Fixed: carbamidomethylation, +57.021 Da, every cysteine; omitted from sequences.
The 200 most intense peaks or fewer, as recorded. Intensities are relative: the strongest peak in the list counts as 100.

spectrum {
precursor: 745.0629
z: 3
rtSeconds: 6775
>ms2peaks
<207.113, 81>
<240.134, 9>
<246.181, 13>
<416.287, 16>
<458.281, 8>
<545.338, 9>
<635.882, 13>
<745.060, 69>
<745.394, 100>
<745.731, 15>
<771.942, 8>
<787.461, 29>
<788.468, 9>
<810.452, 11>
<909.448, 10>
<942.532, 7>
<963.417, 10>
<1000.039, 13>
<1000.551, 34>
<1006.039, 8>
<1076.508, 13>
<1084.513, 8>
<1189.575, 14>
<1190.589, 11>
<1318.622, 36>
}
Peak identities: 246.181 y2 +VK | 416.287 y4 +AV | 545.338 y5 +E | 787.461 y7 +EI | 458.281 y8^2 +K | 635.882 y11^2 +ILE | 942.532 y16^2 | 1000.039 y17^2 +D | 963.417 b8 | 1076.508 b9 +I | 1189.575 b10 +L | 1318.622 b11 +E | 909.448 b15^2 | 207.113 a2 | 745.060 prec^3 | 745.394 prec^3+i | 745.731 prec^3+2i | 788.468 y7+i
First choice: SFDENVRDILEKEIEAVVK
Confidence in the match: confident, 99%
Mods: none | Explained intensity: 84% | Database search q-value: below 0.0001 | Source protein: Putative amidohydrolase YhaA (yhaA, O07598) | Species: Bacillus subtilis | Observed mass: 2232.167 Da

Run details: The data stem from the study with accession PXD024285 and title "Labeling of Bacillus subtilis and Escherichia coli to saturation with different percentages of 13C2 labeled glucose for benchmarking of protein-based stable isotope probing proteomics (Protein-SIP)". Species listed for the study: Escherichia coli and Bacillus subtilis subsp. subtilis 6051-HGW. Recorded for this sample: strain: ATCC 6051; material: cells; medium: Bacillus minimal medium with glucose; treatment: glucose-2-13C labeling; dose: 0% 13C2 glucose (natural abundance). For digestion, trypsin was used. Precursors were fragmented using HCD; instrument: Q Exactive Plus.